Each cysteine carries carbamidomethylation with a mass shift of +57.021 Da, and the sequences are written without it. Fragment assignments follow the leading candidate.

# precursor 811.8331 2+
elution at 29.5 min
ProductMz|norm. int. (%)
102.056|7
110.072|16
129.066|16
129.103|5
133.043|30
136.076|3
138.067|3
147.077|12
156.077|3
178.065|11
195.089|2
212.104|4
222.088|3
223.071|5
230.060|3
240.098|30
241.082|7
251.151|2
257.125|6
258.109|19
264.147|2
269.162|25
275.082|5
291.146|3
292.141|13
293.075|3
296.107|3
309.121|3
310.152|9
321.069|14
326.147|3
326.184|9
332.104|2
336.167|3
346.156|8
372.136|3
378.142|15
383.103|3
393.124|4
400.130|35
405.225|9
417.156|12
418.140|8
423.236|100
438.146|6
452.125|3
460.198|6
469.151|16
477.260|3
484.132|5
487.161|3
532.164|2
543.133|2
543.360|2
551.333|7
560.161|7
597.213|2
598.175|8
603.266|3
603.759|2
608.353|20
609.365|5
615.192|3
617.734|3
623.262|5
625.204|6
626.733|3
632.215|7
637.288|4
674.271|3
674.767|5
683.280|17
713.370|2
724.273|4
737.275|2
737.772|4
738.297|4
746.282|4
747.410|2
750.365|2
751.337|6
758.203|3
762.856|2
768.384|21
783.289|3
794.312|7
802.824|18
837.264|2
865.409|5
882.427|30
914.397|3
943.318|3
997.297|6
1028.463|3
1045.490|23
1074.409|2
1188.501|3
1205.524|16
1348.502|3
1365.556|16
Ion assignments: a1 (102.056); immonium H (110.072); immonium C(cam) (133.043); immonium Y (136.076); internal GH (195.089); b2-H2O (240.098); b2-NH3 (241.082); y2-H2O (251.151); b2 (258.109); y2 (269.162); internal NC (275.082); internal PGH (292.141); internal CC-CO (293.075); internal CC (321.069); y3 (326.184); internal NCG (332.104); internal CGK (346.156); b3-H2O (400.130); y4-H2O (405.225); b3 (418.140); y4 (423.236); internal CYN (438.146); internal NCGK (460.198); internal CCY (484.132); y5 (551.333); b4-H2O (560.161); internal CCYN (598.175); y10 2+ (603.266); y6 (608.353); y11-NH3 2+ (674.767); y11 2+ (683.280); b12-H2O 2+ (737.275); b12-NH3 2+ (737.772); b12 2+ (746.282); y7 (768.384); parent-H2O 2+ (802.824); b6-H2O (837.264); y8-NH3 (865.409); y8 (882.427); b7-H2O (997.297); y9-NH3 (1028.463); y9 (1045.490); y10-NH3 (1188.501); y10 (1205.524); y11 (1365.556)
ID: EQCCYNCGKPGHL
Conf.: very high
Share of listed intensity explained: 69%; Bonds covered: 11 of 12; From protein: CCHC-type zinc finger nucleic acid binding protein (CNBP, P62633); Protein's organism: Homo sapiens; Termini: one end was not made by the enzyme; Order taken from the database: E1-Q2

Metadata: The sample under study is from Homo sapiens. Sample conditions: strain: SK-MEL-103; material: cells; treatment: bait: empty vector (FLAG-S); extract: tandem affinity purification (anti-FLAG then S-protein). Protease: trypsin. Instrument: Q Exactive (fragmentation by HCD).